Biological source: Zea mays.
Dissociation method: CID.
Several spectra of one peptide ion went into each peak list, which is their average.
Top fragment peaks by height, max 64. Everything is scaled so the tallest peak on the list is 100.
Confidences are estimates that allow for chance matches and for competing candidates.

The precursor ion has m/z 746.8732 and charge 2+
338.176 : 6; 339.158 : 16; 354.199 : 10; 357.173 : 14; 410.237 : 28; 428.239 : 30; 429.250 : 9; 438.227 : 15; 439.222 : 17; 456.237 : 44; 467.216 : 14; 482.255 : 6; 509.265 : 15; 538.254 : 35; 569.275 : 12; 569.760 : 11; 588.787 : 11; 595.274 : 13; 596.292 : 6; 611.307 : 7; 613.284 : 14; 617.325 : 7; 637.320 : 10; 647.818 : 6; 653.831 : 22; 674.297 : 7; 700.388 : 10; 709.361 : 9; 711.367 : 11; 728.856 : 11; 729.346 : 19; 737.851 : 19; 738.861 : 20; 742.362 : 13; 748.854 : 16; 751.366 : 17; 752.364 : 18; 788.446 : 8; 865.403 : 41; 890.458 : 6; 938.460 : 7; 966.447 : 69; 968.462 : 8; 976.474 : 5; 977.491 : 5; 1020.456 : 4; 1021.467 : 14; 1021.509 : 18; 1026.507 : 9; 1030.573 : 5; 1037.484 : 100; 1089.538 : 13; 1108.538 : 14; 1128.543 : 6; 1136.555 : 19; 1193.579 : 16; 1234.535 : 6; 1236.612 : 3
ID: EGLGVATNNVAEYR
Match confidence: 0.99
Modified residues: none
Chemical formula: C63H101N19O23
Theoretical neutral mass: 1491.7318 Da
Explained intensity: 58%
Fragment matches:
338.176 : 6 "y2"; 339.158 : 16 "b4-H2O"; 354.199 : 10 "?"; 357.173 : 14 "b4"; 410.237 : 28 "?"; 428.239 : 30 "a5"; 429.250 : 9 "a5 13C"; 438.227 : 15 "b5-H2O"; 439.222 : 17 "?"; 456.237 : 44 "b5"; 467.216 : 14 "y3"; 482.255 : 6 "?"; 509.265 : 15 "b6-H2O"; 538.254 : 35 "y4"; 569.275 : 12 "?"; 569.760 : 11 "?"; 588.787 : 11 "?"; 595.274 : 13 "?"; 596.292 : 6 "?"; 611.307 : 7 "?"; 613.284 : 14 "?"; 617.325 : 7 "?"; 637.320 : 10 "y5"; 647.818 : 6 "?"; 653.831 : 22 "y12 2+"; 674.297 : 7 "?"; 700.388 : 10 "?"; 709.361 : 9 "?"; 711.367 : 11 "?"; 728.856 : 11 "?"; 729.346 : 19 "?"; 737.851 : 19 "precursor-H2O 2+"; 738.861 : 20 "?"; 742.362 : 13 "b8"; 748.854 : 16 "?"; 751.366 : 17 "y6"; 752.364 : 18 "?"; 788.446 : 8 "?"; 865.403 : 41 "y7"; 890.458 : 6 "?"; 938.460 : 7 "?"; 966.447 : 69 "y8"; 968.462 : 8 "?"; 976.474 : 5 "?"; 977.491 : 5 "?"; 1020.456 : 4 "y9-NH3"; 1021.467 : 14 "?"; 1021.509 : 18 "?"; 1026.507 : 9 "b11"; 1030.573 : 5 "?"; 1037.484 : 100 "y9"; 1089.538 : 13 "?"; 1108.538 : 14 "?"; 1128.543 : 6 "?"; 1136.555 : 19 "y10"; 1193.579 : 16 "y11"; 1234.535 : 6 "?"; 1236.612 : 3 "?"